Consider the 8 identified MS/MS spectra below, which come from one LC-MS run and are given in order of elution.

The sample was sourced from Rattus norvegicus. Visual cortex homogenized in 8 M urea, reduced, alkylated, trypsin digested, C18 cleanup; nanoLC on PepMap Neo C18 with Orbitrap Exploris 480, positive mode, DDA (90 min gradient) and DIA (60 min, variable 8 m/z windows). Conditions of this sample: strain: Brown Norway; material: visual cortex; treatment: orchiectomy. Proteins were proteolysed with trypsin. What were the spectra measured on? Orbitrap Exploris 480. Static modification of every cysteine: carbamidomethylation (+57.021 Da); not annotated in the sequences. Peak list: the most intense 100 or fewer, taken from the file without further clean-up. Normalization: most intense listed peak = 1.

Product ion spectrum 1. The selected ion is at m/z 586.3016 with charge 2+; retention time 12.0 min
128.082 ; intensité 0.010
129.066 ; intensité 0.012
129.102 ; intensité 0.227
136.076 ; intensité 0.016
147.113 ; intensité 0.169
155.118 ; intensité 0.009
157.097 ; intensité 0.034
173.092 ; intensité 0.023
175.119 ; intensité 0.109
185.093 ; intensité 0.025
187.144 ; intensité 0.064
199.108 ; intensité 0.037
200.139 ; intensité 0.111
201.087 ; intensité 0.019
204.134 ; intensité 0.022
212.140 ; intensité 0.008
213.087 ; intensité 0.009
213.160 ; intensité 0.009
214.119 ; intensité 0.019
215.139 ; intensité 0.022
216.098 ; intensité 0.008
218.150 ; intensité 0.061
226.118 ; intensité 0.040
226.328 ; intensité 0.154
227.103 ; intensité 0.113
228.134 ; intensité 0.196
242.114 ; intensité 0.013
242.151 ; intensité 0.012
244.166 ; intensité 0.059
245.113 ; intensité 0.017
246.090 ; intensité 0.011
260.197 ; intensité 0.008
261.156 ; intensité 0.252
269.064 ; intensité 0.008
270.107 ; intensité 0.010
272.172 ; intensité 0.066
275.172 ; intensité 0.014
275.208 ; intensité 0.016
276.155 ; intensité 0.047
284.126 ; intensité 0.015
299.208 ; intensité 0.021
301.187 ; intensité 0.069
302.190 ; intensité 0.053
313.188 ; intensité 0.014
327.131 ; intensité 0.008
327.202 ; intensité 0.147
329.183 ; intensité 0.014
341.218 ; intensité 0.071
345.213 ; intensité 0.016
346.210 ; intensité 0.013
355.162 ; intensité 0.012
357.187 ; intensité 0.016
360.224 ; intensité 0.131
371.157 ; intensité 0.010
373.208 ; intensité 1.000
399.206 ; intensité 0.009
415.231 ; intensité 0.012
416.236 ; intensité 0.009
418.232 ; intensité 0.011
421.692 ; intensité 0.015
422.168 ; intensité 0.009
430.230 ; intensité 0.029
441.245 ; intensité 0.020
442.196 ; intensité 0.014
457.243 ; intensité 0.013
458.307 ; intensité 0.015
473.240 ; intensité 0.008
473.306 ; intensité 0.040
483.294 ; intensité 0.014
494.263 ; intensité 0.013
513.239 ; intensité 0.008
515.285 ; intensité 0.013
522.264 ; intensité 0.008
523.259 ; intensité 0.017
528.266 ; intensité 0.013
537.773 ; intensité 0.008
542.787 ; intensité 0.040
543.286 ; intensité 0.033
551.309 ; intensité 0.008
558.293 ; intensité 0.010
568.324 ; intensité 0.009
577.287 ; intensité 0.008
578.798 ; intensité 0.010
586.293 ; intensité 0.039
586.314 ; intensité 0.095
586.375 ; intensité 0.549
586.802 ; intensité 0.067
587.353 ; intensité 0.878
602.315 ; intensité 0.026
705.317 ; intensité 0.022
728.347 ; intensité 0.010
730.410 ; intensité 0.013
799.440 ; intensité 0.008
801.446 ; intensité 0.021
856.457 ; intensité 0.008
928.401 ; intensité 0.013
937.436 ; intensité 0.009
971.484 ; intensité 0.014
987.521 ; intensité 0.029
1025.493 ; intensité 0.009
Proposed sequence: SPGEAKSPAEAK (90%)
PTMs: none | Explained intensity: 16% | Bonds covered: 10 of 11
Assigned peaks: 129.102 [y1-H2O], 147.113 [y1], 157.097 [a2], 185.093 [b2], 200.139 [y2-H2O], 214.119 [a3], 218.150 [y2], 242.114 [b3], 329.183 [y3-H2O], 371.157 [b4], 418.232 [y4], 442.196 [b5], 494.263 [y10++], 515.285 [y5], 542.787 [y11++], 543.286 [y11++ isotope], 602.315 [y6], 730.410 [y7], 801.446 [y8], 937.436 [b10-NH3], 987.521 [y10], 1025.493 [b11]

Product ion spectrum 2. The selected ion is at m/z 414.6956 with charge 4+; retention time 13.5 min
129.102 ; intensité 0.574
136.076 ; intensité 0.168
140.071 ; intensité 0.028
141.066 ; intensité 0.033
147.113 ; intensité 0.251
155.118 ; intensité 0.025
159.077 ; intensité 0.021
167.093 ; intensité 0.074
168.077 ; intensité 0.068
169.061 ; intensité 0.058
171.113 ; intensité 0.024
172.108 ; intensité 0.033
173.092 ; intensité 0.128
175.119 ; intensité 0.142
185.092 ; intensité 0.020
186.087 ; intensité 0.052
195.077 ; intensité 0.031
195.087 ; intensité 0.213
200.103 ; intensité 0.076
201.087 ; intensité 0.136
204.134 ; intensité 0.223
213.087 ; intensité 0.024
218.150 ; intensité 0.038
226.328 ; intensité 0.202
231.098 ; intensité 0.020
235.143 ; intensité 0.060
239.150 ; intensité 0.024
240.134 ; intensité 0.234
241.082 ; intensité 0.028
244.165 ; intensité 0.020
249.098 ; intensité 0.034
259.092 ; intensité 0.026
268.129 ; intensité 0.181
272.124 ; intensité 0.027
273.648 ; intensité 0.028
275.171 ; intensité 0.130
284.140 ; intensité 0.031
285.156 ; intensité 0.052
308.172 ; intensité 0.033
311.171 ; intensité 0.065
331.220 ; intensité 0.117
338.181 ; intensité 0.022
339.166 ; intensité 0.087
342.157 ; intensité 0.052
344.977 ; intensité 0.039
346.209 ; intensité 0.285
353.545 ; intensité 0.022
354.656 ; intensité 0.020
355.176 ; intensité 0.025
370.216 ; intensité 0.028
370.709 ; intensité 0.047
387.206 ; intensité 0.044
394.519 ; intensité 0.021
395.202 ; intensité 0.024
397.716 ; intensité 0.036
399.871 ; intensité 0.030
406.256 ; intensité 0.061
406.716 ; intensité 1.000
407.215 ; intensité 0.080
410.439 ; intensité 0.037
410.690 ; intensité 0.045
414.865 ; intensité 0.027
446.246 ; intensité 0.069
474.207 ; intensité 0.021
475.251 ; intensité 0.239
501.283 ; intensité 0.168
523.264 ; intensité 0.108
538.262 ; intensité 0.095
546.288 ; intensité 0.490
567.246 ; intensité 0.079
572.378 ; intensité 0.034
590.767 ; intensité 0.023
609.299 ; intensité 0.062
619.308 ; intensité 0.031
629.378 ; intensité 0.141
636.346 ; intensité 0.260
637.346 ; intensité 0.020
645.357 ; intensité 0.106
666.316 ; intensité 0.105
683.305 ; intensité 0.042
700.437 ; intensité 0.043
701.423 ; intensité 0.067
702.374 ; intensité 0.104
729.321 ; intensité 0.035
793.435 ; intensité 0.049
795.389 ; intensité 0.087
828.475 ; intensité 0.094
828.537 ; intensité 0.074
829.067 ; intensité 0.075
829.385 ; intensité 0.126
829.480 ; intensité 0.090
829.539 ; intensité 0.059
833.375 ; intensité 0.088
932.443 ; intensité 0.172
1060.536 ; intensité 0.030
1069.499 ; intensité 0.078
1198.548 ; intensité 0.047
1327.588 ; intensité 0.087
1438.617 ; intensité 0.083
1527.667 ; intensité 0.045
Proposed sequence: KAEEEHVEEEDRR (90%)
PTMs: none | Explained intensity: 12% | Bonds covered: 9 of 12
Assigned peaks: 175.119 [y1], 311.171 [b3-H2O], 331.220 [y2], 410.439 [p-NH3++++], 410.690 [p-NH3++++ isotope], 446.246 [y3], 590.767 [y9-H2O++], 833.375 [y6], 932.443 [y7], 1069.499 [y8], 1198.548 [y9], 1327.588 [y10], 1438.617 [y11-H2O], 1527.667 [y12]

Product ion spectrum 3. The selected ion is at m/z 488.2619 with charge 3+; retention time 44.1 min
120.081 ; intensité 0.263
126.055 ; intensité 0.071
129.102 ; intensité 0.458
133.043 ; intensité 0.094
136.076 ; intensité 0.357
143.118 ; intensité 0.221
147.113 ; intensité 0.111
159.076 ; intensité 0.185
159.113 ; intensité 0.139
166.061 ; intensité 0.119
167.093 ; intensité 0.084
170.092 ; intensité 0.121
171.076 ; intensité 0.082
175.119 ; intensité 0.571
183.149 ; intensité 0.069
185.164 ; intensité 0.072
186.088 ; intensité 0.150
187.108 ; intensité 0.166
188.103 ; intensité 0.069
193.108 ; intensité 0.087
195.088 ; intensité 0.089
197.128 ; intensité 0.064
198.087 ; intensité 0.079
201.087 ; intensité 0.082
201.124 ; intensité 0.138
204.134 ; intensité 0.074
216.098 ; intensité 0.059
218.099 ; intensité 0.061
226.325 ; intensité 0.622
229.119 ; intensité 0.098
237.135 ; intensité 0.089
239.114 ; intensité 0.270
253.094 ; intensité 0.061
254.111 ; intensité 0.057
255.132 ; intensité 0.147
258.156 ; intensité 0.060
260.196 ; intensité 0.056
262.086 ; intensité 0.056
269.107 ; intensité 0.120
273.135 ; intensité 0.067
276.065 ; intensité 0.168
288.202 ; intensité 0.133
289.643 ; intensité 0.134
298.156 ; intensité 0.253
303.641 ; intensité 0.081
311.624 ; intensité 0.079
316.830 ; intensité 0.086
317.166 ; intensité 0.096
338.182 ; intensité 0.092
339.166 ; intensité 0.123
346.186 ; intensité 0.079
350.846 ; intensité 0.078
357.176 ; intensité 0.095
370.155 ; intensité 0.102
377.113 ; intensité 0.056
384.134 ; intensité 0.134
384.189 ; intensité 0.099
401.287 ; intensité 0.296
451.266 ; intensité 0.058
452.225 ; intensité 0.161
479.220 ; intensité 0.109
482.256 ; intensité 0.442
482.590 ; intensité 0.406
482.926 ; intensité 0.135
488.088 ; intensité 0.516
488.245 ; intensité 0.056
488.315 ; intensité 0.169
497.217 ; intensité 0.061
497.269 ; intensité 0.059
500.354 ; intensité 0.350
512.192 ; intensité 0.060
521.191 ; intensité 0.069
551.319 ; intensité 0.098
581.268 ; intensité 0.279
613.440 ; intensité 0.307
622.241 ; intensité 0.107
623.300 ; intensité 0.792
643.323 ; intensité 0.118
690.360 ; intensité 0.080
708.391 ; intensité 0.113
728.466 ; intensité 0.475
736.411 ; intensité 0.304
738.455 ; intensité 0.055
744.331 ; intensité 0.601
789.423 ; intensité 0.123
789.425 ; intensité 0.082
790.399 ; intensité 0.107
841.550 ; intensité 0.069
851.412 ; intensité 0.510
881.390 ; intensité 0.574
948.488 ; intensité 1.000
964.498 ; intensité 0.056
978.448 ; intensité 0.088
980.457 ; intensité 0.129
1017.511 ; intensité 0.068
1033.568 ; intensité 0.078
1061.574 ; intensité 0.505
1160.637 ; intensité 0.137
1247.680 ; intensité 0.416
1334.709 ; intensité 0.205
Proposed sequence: QSSVIPDREYLR (99%)
PTMs: none | Explained intensity: 28% | Bonds covered: 9 of 11
Assigned peaks: 136.076 [immonium Y], 175.119 [y1], 188.103 [a2], 198.087 [b2-H2O], 216.098 [b2], 288.202 [y2], 384.189 [b4-H2O], 451.266 [y3], 482.256 [p-H2O+++], 482.590 [p-H2O+++ isotope], 482.926 [p-H2O+++ 2nd isotope], 497.269 [b5-H2O], 736.411 [y5], 948.488 [y7], 1061.574 [y8], 1160.637 [y9], 1247.680 [y10], 1334.709 [y11]
Another precursor seems to contribute: THMHDLKDVTCDVHYENYR/5 at m/z 487.42, with 239.114 [b2], 338.182 [y2], 370.155 [b3], 452.225 [y3], 581.268 [y4], 622.241 [b5], 744.331 [y5], 881.390 [y6], 978.448 [b8], 980.457 [y7]

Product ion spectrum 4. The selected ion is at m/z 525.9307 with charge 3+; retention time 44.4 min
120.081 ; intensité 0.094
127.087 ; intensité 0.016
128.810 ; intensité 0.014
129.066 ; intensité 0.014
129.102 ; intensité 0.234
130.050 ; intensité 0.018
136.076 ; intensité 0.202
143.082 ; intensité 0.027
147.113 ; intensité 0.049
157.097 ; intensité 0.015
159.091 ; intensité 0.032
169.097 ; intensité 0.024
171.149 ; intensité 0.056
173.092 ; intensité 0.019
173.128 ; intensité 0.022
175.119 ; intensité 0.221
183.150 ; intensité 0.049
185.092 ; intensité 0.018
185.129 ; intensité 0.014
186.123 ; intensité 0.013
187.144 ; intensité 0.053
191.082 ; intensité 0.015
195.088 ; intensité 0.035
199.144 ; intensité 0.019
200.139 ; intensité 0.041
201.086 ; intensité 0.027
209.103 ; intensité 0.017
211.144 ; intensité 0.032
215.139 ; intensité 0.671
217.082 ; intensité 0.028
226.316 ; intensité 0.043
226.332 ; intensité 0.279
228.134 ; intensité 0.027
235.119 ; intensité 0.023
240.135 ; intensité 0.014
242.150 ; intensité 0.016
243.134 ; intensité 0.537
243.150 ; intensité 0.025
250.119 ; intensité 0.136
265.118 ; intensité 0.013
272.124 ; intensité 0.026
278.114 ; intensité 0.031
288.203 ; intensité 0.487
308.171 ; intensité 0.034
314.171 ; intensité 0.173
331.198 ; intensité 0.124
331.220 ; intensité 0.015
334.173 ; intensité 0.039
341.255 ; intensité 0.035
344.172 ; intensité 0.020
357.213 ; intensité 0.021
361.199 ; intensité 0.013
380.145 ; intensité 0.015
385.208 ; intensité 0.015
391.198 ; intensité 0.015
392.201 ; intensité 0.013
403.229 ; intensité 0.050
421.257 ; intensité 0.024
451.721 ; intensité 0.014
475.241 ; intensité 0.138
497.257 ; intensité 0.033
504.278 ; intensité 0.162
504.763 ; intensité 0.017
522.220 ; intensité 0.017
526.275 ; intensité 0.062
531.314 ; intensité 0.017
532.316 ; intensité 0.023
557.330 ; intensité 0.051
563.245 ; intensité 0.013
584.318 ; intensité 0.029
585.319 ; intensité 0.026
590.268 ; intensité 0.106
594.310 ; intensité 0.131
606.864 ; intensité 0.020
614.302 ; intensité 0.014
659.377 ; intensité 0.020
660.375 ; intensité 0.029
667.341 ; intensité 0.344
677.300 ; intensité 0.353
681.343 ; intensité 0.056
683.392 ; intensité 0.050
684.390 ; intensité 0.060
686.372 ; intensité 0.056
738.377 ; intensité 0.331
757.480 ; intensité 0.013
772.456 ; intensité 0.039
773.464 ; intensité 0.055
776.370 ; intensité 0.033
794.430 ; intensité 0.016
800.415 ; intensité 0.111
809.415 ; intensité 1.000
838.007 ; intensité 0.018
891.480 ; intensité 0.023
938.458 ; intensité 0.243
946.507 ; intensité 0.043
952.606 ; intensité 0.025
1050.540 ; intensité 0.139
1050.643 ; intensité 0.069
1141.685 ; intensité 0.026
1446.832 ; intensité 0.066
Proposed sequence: KLVTDENVSDNWR (90%)
PTMs: none | Explained intensity: 14% | Bonds covered: 9 of 12
Assigned peaks: 159.091 [immonium W], 175.119 [y1], 341.255 [b3], 344.172 [y2-NH3], 361.199 [y2], 475.241 [y3], 557.330 [b5], 590.268 [y4], 677.300 [y5], 686.372 [b6], 776.370 [y6], 800.415 [b7]

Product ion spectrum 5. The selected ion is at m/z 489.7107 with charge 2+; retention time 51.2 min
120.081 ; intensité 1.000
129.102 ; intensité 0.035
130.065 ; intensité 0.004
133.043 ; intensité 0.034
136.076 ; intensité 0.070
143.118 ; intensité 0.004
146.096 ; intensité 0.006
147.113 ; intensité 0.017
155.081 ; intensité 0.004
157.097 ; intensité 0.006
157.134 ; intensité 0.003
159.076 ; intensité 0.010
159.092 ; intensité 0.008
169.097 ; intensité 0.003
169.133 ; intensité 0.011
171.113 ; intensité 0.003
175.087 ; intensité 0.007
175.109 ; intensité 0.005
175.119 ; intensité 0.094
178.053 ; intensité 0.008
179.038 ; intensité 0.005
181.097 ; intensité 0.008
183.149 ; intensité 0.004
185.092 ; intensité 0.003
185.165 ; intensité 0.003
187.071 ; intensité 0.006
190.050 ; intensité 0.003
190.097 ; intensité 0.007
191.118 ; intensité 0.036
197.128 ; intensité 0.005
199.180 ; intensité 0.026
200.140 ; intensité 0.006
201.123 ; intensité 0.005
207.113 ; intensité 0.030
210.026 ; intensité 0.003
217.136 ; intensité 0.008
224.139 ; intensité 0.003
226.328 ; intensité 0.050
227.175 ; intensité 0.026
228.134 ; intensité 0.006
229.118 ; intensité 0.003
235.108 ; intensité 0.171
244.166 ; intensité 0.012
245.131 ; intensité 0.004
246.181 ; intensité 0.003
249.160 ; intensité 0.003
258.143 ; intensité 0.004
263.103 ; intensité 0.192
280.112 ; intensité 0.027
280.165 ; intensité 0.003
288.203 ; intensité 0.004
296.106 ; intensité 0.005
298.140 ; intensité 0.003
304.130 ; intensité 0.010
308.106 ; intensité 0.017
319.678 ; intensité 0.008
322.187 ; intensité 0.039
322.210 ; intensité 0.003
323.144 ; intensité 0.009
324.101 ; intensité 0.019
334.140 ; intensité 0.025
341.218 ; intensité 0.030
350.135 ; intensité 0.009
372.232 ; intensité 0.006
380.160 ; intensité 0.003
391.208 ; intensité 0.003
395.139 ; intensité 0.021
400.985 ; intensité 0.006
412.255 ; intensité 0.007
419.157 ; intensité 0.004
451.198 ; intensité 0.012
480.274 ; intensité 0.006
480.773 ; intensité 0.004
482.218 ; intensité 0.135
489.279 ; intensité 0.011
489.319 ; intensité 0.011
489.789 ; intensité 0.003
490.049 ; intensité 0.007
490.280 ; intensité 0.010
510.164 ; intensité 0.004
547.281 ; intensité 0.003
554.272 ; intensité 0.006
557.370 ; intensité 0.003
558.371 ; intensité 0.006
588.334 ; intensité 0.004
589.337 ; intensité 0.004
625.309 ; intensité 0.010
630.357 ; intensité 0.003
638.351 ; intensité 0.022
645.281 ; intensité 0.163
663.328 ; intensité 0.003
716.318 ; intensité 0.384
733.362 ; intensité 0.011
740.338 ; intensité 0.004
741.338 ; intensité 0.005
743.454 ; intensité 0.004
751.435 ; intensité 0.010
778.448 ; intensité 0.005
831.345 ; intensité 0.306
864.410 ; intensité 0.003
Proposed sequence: FDAYCFR (99%)
PTMs: only the fixed ones | Explained intensity: 81% | Bonds covered: 6 of 6
Assigned peaks: 120.081 [immonium F], 133.043 [immonium C(cam)], 136.076 [immonium Y], 159.076 [internal DA-CO], 175.119 [y1], 187.071 [internal DA], 235.108 [a2], 263.103 [b2], 280.112 [internal CF-CO], 296.106 [internal YC-CO], 308.106 [internal CF], 322.187 [y2], 323.144 [y4++], 324.101 [internal YC], 334.140 [b3], 350.135 [internal DAY], 395.139 [internal AYC], 482.218 [y3], 510.164 [internal DAYC], 645.281 [y4], 716.318 [y5], 831.345 [y6]

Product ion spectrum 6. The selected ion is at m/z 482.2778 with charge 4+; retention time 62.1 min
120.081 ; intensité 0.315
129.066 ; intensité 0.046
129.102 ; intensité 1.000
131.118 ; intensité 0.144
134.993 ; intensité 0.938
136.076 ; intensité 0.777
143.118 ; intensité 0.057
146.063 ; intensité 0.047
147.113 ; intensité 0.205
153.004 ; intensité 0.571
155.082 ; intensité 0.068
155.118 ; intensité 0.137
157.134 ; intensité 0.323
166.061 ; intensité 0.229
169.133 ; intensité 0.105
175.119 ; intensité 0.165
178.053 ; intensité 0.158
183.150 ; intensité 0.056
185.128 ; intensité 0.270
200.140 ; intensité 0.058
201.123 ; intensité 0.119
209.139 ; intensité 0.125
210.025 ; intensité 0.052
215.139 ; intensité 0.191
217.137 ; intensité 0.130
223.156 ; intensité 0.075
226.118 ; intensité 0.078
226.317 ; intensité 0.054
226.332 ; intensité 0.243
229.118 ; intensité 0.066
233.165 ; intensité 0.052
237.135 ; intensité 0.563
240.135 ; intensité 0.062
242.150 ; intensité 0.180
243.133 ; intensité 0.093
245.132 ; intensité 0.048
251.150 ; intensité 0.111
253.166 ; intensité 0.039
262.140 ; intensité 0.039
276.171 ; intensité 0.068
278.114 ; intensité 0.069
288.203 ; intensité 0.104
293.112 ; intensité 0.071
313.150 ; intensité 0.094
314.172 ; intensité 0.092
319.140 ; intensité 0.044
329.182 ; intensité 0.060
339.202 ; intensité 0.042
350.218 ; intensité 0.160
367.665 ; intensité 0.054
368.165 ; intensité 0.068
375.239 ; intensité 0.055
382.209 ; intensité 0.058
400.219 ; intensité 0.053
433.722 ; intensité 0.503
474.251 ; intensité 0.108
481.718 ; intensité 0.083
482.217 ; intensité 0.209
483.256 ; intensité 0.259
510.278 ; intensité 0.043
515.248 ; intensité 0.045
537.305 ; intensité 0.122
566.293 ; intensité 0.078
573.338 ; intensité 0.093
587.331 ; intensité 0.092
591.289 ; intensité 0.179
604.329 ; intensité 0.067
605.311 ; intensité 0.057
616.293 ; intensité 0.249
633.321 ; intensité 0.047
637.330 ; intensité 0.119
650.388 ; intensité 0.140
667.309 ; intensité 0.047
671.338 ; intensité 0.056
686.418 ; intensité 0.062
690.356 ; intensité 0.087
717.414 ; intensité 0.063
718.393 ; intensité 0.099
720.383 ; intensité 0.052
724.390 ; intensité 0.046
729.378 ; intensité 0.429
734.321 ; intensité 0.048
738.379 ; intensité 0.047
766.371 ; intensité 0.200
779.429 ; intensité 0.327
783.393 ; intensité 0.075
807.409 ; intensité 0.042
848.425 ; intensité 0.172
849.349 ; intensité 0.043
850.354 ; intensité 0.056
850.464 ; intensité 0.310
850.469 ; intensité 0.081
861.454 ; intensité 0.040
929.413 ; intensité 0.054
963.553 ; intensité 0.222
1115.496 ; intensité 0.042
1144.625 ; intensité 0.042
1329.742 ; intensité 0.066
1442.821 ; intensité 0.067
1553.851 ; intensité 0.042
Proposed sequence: LQIEIGKVQAELEEAKK (90%)
PTMs: none | Explained intensity: 14% | Bonds covered: 7 of 16
Assigned peaks: 129.102 [y1-H2O], 147.113 [y1], 242.150 [b2], 382.209 [y10+++], 604.329 [y5], 717.414 [y6], 963.553 [p++], 1144.625 [y10], 1329.742 [y12], 1442.821 [y13], 1553.851 [y14-H2O]

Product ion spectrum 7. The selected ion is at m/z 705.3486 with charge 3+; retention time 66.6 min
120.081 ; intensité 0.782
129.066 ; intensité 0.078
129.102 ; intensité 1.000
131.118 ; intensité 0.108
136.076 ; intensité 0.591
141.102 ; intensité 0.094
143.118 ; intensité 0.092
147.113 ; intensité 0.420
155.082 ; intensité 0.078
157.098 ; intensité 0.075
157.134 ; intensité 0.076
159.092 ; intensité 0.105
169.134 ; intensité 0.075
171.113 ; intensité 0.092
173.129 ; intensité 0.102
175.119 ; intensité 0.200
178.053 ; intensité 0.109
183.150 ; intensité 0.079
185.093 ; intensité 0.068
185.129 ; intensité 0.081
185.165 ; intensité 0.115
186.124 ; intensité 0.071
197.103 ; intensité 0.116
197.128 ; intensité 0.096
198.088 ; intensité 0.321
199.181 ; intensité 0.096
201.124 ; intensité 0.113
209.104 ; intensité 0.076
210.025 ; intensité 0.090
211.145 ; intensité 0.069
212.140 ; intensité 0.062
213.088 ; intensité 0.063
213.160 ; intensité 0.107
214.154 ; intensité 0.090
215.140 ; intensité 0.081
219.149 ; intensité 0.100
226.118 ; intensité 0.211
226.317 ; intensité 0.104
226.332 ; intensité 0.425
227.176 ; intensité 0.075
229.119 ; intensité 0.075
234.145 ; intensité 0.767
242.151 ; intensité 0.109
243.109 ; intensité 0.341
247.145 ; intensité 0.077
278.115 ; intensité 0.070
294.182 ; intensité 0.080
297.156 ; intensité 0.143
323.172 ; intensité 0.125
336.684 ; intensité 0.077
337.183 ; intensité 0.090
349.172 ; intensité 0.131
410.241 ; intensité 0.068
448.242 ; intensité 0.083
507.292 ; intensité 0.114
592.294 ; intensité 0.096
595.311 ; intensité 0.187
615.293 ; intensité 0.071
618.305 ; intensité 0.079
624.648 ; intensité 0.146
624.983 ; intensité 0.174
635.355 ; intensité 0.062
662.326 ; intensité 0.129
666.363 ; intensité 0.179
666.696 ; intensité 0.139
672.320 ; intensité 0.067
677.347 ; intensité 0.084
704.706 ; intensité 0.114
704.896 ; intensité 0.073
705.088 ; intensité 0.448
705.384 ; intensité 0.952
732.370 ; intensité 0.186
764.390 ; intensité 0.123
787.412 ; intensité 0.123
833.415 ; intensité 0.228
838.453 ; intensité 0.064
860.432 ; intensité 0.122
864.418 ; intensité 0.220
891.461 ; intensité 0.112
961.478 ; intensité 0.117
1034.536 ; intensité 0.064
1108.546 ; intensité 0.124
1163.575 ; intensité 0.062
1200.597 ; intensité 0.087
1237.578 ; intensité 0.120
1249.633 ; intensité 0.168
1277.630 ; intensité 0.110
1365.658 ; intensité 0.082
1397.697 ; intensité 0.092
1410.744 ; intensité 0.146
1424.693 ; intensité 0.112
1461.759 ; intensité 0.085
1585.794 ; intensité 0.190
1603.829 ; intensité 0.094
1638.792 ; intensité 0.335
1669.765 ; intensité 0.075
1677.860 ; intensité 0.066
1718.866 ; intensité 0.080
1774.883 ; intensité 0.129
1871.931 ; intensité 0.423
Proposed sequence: QNPPQALQEFQTHFVDSK (99%)
PTMs: none | Explained intensity: 39% | Bonds covered: 13 of 17
Assigned peaks: 120.081 [immonium F], 129.102 [y1-H2O], 147.113 [y1], 234.145 [y2], 243.109 [b2], 297.156 [internal PQA], 323.172 [internal PPQ], 349.172 [y3], 410.241 [internal PQAL], 448.242 [y4], 507.292 [internal PPQAL], 592.294 [y15+++], 595.311 [y5], 618.305 [b6-H2O], 624.648 [y16+++], 624.983 [y16+++ isotope], 635.355 [internal PPQALQ], 732.370 [y6], 833.415 [y7], 860.432 [b8-NH3], 961.478 [y8], 1108.546 [y9], 1237.578 [y10], 1365.658 [y11], 1774.883 [y15], 1871.931 [y16]

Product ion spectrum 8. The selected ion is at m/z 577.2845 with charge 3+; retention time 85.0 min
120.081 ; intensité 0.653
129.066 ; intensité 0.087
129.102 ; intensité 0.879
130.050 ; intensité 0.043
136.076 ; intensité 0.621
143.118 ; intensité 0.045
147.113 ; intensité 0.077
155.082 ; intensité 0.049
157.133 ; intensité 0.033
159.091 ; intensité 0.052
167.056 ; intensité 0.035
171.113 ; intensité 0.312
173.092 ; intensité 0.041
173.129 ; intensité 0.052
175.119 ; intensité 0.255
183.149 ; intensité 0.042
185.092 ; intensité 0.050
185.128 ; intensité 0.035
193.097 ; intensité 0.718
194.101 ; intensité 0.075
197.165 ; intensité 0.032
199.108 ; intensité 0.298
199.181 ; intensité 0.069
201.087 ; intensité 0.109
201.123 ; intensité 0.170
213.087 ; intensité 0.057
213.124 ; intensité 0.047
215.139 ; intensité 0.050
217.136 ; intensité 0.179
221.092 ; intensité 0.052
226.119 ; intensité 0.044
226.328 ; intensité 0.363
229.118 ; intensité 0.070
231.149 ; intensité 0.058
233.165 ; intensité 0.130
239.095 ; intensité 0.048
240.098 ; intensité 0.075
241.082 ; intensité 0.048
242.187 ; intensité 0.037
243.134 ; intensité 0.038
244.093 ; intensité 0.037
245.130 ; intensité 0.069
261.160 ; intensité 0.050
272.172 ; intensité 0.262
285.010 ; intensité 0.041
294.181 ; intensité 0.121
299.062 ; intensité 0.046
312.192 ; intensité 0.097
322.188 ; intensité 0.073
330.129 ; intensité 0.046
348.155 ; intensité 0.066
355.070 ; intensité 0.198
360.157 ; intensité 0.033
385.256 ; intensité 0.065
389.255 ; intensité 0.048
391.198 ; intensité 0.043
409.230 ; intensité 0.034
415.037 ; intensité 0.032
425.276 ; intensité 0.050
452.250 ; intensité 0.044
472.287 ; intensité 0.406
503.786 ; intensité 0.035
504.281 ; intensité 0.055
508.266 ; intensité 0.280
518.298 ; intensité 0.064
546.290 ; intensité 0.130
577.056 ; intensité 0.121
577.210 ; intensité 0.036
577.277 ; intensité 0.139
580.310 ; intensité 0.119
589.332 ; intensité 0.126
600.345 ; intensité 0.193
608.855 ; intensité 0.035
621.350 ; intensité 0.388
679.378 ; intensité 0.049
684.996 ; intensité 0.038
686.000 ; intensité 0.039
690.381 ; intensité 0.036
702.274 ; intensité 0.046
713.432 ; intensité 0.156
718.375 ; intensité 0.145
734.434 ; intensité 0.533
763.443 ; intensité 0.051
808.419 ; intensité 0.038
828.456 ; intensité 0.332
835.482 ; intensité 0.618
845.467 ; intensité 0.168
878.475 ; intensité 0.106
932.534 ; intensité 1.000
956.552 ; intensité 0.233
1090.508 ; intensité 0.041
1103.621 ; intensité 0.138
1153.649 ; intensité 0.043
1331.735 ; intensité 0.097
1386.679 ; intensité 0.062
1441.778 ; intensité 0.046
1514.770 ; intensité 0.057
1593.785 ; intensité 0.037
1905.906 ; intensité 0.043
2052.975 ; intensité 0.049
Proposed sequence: STTTTDMIAEVGAAFSK (90%)
PTMs: none | Explained intensity: 14% | Bonds covered: 5 of 16
Assigned peaks: 120.081 [immonium F], 129.102 [y1-H2O], 147.113 [y1], 452.250 [y4], 577.277 [p+++], 580.310 [y6], 679.378 [y7], 808.419 [y8]
Another precursor seems to contribute: GYPTLLWFR/2 at m/z 576.81, with 175.119 [y1], 221.092 [b2], 322.188 [y2], 508.266 [y3], 621.350 [y4], 734.434 [y5], 835.482 [y6], 932.534 [y7]